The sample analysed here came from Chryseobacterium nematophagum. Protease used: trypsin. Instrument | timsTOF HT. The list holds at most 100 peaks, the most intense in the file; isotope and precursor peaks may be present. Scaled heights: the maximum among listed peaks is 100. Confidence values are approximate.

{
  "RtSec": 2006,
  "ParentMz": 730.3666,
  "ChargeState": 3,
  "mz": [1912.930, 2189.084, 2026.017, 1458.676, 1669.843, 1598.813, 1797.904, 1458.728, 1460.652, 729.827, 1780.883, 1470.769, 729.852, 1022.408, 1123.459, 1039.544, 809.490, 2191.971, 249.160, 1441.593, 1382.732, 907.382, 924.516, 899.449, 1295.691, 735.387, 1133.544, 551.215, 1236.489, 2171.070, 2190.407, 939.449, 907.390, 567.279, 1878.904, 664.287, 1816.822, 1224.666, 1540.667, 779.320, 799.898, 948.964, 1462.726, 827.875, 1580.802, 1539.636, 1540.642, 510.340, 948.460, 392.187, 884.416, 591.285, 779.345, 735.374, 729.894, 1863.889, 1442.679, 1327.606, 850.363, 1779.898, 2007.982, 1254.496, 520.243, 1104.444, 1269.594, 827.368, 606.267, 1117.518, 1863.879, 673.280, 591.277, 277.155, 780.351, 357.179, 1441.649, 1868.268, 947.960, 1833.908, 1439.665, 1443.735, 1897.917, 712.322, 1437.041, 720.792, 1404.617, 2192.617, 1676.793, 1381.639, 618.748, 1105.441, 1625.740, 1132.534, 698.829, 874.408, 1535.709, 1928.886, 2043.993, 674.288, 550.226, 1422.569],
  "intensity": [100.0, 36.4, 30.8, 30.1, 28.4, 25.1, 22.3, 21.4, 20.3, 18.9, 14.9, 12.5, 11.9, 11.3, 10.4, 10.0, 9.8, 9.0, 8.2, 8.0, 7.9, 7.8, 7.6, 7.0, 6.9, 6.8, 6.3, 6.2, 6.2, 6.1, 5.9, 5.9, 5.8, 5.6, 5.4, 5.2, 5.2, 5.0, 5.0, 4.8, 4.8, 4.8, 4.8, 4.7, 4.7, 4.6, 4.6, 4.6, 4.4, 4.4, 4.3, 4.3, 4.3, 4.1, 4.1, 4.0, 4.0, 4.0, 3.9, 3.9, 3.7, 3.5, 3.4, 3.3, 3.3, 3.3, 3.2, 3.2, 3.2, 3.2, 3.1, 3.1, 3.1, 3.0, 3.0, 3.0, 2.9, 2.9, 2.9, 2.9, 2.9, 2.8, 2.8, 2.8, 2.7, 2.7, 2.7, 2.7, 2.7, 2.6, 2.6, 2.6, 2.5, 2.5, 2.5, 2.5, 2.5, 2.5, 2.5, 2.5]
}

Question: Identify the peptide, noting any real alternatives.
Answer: YLDQAESSAGKDN[Deamidated]GEIHLLK
ID confidence: 0.99

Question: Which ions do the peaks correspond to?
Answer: 249.16: a2, 277.16: b2, 357.18: int(LDQ), 392.19: b3, 510.34: y4, 520.24: b4, 591.28: b5, 735.39: y14++, 799.90: y15++, 809.49: y7, 899.45: y17++, 924.52: y8, 947.96: y18-H2O++, 948.46: y18-NH3++, 948.96: y18-NH3++ isotope, 1039.54: y9, 1132.53: b11-H2O, 1224.67: y11, 1295.69: y12, 1382.73: y13, 1580.80: y15-H2O, 1598.81: y15, 1669.84: y16, 1779.90: y17-H2O, 1780.88: y17-NH3, 1797.90: y17, 1816.82: b17, 1912.93: y18, 2007.98: y19-H2O, 2026.02: y19, 2189.08: p

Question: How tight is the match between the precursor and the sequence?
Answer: The error is +6.0 ppm relative to the theoretical m/z of 730.3622.

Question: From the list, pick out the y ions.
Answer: y4, y7, y8, y9, y11, y12, y13, y14, y15, y16, y17, y18 and y19.

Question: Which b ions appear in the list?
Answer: b2, b3, b4, b5 and b17.